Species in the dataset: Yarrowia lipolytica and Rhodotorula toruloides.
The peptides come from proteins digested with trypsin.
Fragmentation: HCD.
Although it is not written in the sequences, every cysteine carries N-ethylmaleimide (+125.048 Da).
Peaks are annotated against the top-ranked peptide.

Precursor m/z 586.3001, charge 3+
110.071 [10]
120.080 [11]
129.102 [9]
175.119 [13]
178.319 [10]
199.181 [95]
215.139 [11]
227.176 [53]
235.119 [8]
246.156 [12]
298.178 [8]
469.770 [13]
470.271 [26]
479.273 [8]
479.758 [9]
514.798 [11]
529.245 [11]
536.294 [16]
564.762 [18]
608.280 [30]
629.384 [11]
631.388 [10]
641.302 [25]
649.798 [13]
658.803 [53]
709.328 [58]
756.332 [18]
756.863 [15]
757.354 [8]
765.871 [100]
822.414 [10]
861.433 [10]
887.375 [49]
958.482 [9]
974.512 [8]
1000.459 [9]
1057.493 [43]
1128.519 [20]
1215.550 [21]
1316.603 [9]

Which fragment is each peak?
imm. H = 110.071, y_1 = 175.119, a_2 = 199.181, internal LT = 215.139, b_2 = 227.176, y_2 = 246.156, y_9²⁺ = 529.245, y_10²⁺ = 564.762, y_11²⁺ = 608.280, y_5 = 641.302, y_12-H2O²⁺ = 649.798, y_12²⁺ = 658.803, y_13²⁺ = 709.328, y_6 = 756.332, y_14-H2O²⁺ = 756.863, y_14-NH3²⁺ = 757.354, y_14²⁺ = 765.871, y_15²⁺ = 822.414, y_7 = 887.375, y_8 = 1000.459, y_10 = 1128.519, y_11 = 1215.550, y_12 = 1316.603

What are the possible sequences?
IILTTSAGIMDHEEAR, probability 0.99

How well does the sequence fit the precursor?
Expected m/z 586.3015; deviation -2.3 ppm.